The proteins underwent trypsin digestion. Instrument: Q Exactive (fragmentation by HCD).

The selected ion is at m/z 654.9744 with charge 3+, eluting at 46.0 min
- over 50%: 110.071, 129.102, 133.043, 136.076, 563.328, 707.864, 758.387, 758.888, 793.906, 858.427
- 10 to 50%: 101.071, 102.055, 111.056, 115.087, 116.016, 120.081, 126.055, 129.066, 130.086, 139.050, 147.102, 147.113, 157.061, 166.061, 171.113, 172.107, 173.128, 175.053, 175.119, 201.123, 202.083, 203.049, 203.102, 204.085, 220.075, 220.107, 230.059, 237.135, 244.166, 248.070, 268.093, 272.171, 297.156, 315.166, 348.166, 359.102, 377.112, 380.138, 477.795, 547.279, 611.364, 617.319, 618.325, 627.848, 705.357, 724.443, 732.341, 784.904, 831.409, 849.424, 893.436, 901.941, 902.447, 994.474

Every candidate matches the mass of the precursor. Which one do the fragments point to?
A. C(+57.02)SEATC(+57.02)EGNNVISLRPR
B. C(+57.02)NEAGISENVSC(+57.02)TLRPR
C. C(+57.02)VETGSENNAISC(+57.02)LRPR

A, peptide C(+57.02)SEATC(+57.02)EGNNVISLRPR. Matched b and y fragment ions: 12 for A, 3 for B and 3 for C.

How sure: 99%
Annotated peaks: imm. E (102.055), a1 (133.043), int. IS-CO (173.128), y1 (175.119), int. IS (201.123), a2 (220.075), b2-H2O (230.059), b2 (248.070), y2 (272.171), b3-H2O (359.102), b3 (377.112), y8²⁺ (477.795), y10²⁺ (563.328), y5-NH3 (611.364), y11²⁺ (627.848), y12²⁺ (707.864), y6-NH3 (724.443), y13²⁺ (758.387), y13²⁺ iso1 (758.888), y14-H2O²⁺ (784.904), y14²⁺ (793.906), y15-H2O²⁺ (849.424), y15²⁺ (858.427), y16-NH3²⁺ (893.436), y16²⁺ (901.941), y16²⁺ iso1 (902.447)